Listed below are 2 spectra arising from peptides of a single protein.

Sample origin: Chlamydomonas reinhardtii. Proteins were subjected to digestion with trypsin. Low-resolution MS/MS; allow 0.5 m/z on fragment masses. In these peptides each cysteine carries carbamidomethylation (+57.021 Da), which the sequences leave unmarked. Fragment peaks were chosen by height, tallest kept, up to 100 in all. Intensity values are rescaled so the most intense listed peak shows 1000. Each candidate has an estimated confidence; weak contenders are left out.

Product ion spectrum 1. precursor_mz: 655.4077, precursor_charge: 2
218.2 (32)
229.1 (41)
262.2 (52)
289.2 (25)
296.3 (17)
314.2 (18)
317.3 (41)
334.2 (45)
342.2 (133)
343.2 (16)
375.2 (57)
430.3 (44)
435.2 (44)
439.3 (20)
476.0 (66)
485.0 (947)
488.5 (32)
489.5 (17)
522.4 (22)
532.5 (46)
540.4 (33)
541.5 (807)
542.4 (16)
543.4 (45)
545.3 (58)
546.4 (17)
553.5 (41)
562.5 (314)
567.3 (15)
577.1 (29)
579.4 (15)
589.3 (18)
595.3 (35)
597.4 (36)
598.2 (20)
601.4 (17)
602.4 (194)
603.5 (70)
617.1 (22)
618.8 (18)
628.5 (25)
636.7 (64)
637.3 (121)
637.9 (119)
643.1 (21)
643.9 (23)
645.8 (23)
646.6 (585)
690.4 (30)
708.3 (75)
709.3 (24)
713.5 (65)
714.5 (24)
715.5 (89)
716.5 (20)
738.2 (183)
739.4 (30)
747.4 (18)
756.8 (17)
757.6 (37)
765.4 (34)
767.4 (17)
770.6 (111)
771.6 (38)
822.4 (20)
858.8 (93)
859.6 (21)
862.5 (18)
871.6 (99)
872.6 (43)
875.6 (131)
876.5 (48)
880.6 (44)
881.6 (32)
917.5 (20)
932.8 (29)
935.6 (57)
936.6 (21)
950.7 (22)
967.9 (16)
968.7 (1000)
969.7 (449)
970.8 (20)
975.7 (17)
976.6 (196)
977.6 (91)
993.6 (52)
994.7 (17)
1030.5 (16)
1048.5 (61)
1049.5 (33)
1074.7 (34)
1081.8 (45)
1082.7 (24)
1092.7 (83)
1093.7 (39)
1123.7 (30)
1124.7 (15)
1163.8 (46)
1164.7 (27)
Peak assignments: 218.2: y2+ +AK, 317.3: y3+ +V, 430.3: y4+ +L, 543.4: y5+ +L, 713.5: y7+ +GL, 770.6: y8+ +G, 871.6: y9+ +T, 968.7: y10+ +P, 485.0: y10++, 1081.8: y11+ +L, 541.5: y11++, 229.1: b2+ +LD, 342.2: b3+ +L, 439.3: b4+ +P, 540.4: b5+ +T, 597.4: b6+ +G, 767.4: b8+ +GL, 880.6: b9+ +L, 993.6: b10+ +L, 1092.7: b11+ +V, 1163.8: b12+ +A, 522.4: b5-H2O+, 637.3: b7-NH3+, 976.6: b10-NH3+, 1074.7: b11-H2O+, 646.6: prec-H2O++, 714.5: y7+ M+1, 771.6: y8+ M+1, 872.6: y9+ M+1, 881.6: b9+ M+1, 969.7: y10+ M+1, 977.6: b10-NH3+ M+1, 994.7: b10+ M+1, 1082.7: y11+ M+1, 1093.7: b11+ M+1, 1164.7: b12+ M+1
Candidate: LDLPTGGLLLVAK (99%)

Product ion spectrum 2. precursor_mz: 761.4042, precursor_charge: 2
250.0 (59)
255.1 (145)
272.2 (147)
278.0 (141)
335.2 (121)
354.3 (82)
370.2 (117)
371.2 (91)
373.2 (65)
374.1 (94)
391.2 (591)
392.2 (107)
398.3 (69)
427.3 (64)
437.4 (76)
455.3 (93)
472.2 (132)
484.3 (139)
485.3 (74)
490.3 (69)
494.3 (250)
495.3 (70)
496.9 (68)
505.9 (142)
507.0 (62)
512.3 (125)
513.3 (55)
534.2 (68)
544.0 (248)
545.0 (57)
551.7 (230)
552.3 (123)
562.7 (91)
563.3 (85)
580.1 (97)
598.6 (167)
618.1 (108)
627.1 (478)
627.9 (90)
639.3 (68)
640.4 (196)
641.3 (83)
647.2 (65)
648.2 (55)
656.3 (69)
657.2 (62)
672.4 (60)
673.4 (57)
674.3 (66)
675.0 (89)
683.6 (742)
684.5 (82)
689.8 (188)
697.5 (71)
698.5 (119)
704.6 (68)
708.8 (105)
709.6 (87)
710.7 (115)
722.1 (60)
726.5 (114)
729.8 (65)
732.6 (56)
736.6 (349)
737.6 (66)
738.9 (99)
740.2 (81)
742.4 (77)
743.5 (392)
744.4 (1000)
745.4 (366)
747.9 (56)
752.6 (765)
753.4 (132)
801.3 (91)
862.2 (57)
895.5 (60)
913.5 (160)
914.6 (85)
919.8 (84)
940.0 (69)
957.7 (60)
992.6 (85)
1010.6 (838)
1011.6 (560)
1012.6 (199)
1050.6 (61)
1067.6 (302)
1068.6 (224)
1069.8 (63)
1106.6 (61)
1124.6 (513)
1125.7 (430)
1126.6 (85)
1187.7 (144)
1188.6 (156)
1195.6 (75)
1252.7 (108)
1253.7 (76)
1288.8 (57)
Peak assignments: 335.2: y3+ +TSK, 472.2: y4+ +H, 672.4: y6+ +SL, 913.5: y9+ +PGS, 1010.6: y10+ +P, 505.9: y10++, 1067.6: y11+ +G, 1124.6: y12+ +G, 1195.6: y13+ +A, 598.6: y13++, 1252.7: y14+ +G, 627.1: y14++, 683.6: y15++ +L, 398.3: b5+, 455.3: b6+ +G, 512.3: b7+ +G, 1187.7: b14+, 1288.8: b15+ +T, 742.4: y7-NH3+, 895.5: y9-H2O+, 992.6: y10-H2O+, 1106.6: y12-H2O+, 437.4: b6-H2O+, 494.3: b7-H2O+, 370.2: a5+, 427.3: a6+, 484.3: a7+, 752.6: prec-H2O++, 495.3: b7-H2O+ M+1, 513.3: b7+ M+1, 914.6: y9+ M+1, 1011.6: y10+ M+1, 1068.6: y11+ M+1, 1125.7: y12+ M+1, 1253.7: y14+ M+1
Candidate: GVLGAGGPPGSSLHTSK (99%)

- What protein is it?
  Pseudouridine synthase RsuA/RluA-like domain-containing protein (CHLRE_07g346750v5, A0A2K3DKZ4).

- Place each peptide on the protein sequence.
  GVLGAGGPPGSSLHTSK (178-194), LDLPTGGLLLVAK (472-484).

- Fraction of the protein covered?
  They cover 3% of the protein, 30 of its 926 residues.